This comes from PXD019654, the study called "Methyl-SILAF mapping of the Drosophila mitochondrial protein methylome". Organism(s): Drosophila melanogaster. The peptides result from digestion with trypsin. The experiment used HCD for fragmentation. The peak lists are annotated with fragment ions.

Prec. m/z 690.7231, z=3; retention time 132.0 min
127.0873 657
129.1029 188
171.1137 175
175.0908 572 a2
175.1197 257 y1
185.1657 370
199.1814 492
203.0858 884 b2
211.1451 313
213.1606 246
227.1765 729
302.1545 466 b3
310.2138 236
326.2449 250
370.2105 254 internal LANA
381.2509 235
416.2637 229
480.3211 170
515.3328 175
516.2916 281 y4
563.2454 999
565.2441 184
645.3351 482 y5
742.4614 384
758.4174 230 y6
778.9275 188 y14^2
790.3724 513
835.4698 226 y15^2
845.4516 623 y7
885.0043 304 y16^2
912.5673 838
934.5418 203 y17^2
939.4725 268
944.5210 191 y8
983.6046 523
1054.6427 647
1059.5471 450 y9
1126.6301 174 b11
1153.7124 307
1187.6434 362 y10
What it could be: {"AMVVLANAIKDVSLENINR": 0.99}
Mods: none | Precursor error: +8.3 ppm | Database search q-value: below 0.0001 | Neutral mass: 2069.147 Da
Probable second peptide in the scan: LLVAAGLQVVGLAR (2+, m/z 690.44): 227.18 b2; 326.24 b3; 416.26 y4; 515.33 y5; 742.46 y7; 912.57 y9; 983.60 y10; 1054.64 y11; 1153.71 y12